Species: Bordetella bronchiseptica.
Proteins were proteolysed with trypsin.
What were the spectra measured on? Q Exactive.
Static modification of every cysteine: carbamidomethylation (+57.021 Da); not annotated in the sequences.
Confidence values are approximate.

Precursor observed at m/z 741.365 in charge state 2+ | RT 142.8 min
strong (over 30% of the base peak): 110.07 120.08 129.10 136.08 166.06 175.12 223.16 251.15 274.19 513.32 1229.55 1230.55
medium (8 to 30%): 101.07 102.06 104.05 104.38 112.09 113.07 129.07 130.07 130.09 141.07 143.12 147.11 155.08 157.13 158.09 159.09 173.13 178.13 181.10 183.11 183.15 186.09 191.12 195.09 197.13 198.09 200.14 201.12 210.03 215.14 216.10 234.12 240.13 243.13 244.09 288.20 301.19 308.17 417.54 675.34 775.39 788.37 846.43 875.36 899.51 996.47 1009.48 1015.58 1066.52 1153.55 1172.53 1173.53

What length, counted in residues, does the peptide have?
15 residues.

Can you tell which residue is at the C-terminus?
R, that is, arginine.

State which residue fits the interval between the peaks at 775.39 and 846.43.
Peak-to-peak difference 71.04; matches alanine (A), residue mass 71.04.

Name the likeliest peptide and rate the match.
* ASGLSGYAGLTDDVR, probability 0.99

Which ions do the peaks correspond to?
mz,ion
175.12,y(1)
274.19,y(2)
775.39,y(7)
846.43,y(8)
1009.48,y(9)
1066.52,y(10)
1153.55,y(11)
216.10,b(3)
158.09,y(1)-NH3
141.07,b(2)-H2O
198.09,b(3)-H2O
112.09,R-NH3 immonium
136.08,Y immonium

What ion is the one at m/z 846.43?
The signal at m/z 846.43 corresponds to y(8), namely the last 8 residues (AGLTDDVR), charge 1+.

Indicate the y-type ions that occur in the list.
y1, y2, y7, y8, y9, y10 and y11.